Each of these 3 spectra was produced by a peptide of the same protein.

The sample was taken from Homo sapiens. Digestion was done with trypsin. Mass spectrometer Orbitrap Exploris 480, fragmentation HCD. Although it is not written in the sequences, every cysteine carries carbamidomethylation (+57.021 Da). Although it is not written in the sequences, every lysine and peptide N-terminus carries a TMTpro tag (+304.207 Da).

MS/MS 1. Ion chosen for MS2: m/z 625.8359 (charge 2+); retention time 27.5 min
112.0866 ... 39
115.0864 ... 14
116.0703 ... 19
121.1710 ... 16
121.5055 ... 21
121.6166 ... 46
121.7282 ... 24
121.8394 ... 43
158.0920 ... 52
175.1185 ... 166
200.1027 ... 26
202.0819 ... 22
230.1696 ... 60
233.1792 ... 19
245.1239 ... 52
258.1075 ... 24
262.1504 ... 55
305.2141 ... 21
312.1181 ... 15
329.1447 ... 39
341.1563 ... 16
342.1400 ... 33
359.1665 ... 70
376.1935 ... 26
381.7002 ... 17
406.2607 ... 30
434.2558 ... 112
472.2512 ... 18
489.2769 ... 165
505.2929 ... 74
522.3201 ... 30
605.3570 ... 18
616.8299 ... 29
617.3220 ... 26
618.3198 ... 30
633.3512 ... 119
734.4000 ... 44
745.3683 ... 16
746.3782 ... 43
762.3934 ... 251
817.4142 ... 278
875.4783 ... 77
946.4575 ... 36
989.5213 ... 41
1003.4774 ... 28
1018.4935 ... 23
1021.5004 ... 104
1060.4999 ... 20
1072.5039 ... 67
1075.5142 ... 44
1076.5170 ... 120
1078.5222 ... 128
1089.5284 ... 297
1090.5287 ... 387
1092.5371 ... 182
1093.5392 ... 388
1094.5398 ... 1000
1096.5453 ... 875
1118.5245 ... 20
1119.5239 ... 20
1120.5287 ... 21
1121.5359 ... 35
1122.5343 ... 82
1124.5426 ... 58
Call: EAQELNSR [99%]
Peaks accounted for: 112.0866 (imm R-NH3), 158.0920 (y1-NH3), 175.1185 (y1), 245.1239 (y2-NH3), 262.1504 (y2), 305.2141 (intact tag), 329.1447 (int(AQE)), 359.1665 (y3-NH3), 376.1935 (y3), 406.2607 (a1), 434.2558 (b1), 472.2512 (y4-NH3), 489.2769 (y4), 505.2929 (b2), 605.3570 (a3), 616.8299 (p-H2O^2), 617.3220 (p-NH3^2), 618.3198 (y5), 633.3512 (b3), 734.4000 (a4), 745.3683 (b4-NH3), 746.3782 (y6), 762.3934 (b4), 817.4142 (y7), 875.4783 (b5), 989.5213 (b6)

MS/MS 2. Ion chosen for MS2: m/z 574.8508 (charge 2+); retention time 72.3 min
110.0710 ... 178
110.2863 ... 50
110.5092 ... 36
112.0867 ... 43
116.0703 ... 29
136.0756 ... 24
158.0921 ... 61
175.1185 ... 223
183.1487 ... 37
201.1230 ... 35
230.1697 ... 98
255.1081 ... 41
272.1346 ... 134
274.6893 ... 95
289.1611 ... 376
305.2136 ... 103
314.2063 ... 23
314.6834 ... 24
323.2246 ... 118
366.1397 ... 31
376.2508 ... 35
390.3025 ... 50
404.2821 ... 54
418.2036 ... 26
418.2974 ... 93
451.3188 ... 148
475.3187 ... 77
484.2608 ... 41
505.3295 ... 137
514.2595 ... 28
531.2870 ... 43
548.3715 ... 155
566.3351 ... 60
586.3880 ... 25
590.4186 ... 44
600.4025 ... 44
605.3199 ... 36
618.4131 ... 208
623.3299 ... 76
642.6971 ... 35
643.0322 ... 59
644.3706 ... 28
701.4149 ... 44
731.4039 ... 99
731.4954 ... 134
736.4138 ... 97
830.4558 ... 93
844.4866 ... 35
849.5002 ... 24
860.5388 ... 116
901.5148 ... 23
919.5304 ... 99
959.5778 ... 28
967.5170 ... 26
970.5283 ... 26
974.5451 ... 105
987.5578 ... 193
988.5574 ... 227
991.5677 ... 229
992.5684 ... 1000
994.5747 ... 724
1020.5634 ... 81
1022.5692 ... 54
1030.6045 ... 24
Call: LSILENR [99%]
Peaks accounted for: 112.0867 (imm R-NH3), 158.0921 (y1-NH3), 175.1185 (y1), 272.1346 (y2-NH3), 289.1611 (y2), 305.2136 (intact tag), 314.2063 (int(SIL)), 390.3025 (a1), 418.2036 (y3), 418.2974 (b1), 505.3295 (b2), 514.2595 (y4-NH3), 531.2870 (y4), 566.3351 (p-NH3^2), 590.4186 (a3), 600.4025 (b3-H2O), 618.4131 (b3), 644.3706 (y5), 731.4039 (y6), 731.4954 (b4), 860.5388 (b5)

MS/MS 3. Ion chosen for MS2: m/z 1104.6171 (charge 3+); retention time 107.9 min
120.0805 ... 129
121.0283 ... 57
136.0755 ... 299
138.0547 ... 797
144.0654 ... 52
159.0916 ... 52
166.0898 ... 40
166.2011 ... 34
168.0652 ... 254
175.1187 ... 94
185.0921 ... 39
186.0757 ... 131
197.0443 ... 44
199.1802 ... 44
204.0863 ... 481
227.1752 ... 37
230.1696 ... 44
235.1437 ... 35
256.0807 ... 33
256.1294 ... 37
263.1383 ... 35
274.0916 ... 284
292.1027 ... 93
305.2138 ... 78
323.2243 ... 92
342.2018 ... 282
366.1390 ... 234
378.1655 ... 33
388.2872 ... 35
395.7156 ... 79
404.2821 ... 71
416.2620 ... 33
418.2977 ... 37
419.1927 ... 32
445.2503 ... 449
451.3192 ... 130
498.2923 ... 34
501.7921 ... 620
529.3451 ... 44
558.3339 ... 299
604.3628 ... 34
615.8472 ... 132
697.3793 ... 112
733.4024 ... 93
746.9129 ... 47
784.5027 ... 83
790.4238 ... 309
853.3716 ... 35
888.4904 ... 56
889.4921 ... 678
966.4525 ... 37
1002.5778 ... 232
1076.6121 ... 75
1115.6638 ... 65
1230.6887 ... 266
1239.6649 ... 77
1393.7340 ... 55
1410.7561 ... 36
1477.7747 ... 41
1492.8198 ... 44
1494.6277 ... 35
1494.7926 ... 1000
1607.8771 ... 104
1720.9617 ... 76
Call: VEAEGVLLDYVVLLPSAYYEAALLQLR [99%]
Peaks accounted for: 136.0755 (imm Y), 175.1187 (y1), 256.1294 (int(PSA)), 305.2138 (intact tag), 342.2018 (int(LLD)), 378.1655 (int(DYV)), 404.2821 (b1), 416.2620 (y3), 419.1927 (int(PSAY)), 529.3451 (y4), 604.3628 (b3), 733.4024 (b4), 784.5027 (y7), 790.4238 (b5), 889.4921 (b6), 1002.5778 (b7), 1076.6121 (y9), 1115.6638 (b8), 1230.6887 (b9), 1239.6649 (y10), 1477.7747 (y13-NH3), 1492.8198 (b11), 1494.7926 (y13), 1607.8771 (y14), 1720.9617 (y15)

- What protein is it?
  Laminin subunit alpha-5 (LAMA5, O15230).